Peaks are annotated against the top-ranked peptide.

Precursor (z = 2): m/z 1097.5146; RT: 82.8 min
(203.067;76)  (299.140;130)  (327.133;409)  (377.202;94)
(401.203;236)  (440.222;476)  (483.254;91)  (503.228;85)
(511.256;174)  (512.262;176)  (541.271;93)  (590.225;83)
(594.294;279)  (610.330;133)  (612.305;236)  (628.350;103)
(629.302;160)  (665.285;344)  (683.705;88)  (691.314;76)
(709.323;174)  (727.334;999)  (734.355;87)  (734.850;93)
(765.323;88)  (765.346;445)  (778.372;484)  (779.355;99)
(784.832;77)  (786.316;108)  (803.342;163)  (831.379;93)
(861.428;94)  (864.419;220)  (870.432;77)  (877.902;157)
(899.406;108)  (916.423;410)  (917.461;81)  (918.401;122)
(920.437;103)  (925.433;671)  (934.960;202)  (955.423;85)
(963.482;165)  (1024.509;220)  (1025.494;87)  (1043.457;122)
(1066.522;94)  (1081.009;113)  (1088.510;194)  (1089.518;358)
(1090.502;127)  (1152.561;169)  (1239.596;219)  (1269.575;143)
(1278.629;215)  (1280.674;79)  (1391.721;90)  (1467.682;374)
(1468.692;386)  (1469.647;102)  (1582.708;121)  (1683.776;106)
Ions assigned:
665.285  y6
778.372  y7
925.433  y8
1024.509  y9
1152.561  y11
1239.596  y12
1467.682  y14
734.355  y14 2+
1582.708  y15
1683.776  y16
877.902  y17 2+
327.133  b2
440.222  b3
511.256  b4
612.305  b5
727.334  b6
955.423  b8
1269.575  b12
594.294  b5-H2O
709.323  b6-H2O
299.140  a2
1088.510  precursor-H2O 2+
203.067  internal SD
401.203  internal LATD
1468.692  y14 isotope
Top hit: YYLATDPMSGAVFLSDSNSR 99%
PTMs: none
Elemental formula: C96H144N24O33S
Monoisotopic mass: 2193.0048 Da
Precursor mass error: +4.5 ppm
Bond coverage: 11 of 19
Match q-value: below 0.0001
Taxon: Homo sapiens
Stretches of unproven order: P7-M8, G10-A11, S15-R20

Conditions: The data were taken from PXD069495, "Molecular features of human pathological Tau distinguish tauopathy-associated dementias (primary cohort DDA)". The sample analysed here came from Homo sapiens. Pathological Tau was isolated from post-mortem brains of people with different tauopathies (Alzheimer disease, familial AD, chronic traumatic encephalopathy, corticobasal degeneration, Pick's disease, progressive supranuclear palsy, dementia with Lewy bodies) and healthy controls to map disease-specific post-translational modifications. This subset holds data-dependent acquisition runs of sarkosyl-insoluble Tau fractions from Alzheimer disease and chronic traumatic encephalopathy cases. Proteolytic enzyme: trypsin. Instrument | timsTOF Pro.